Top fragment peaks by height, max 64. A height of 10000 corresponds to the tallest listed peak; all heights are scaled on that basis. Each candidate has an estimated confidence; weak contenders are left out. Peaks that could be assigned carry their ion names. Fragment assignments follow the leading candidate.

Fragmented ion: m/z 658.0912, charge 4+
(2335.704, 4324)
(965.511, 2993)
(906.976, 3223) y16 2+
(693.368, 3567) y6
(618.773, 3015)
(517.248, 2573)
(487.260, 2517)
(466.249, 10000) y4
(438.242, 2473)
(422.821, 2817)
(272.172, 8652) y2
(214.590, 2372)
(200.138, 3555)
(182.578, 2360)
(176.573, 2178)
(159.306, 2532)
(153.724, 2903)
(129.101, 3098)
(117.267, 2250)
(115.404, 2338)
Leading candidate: IDM(+15.99)VNLDGSYRVTLITENLGHPR - about even, 60%
Neutral mass: 2628.336 Da

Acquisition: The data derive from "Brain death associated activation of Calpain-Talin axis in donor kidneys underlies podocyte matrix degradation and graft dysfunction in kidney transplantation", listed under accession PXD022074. Sample species: Homo sapiens. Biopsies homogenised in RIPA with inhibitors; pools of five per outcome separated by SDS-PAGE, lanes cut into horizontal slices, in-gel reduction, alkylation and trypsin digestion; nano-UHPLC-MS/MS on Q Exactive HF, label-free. The sample: run type: fraction series; material: kidney cortex biopsy, pooled; fraction: gel slice 01. The protease here was trypsin. Recorded on Q Exactive HF.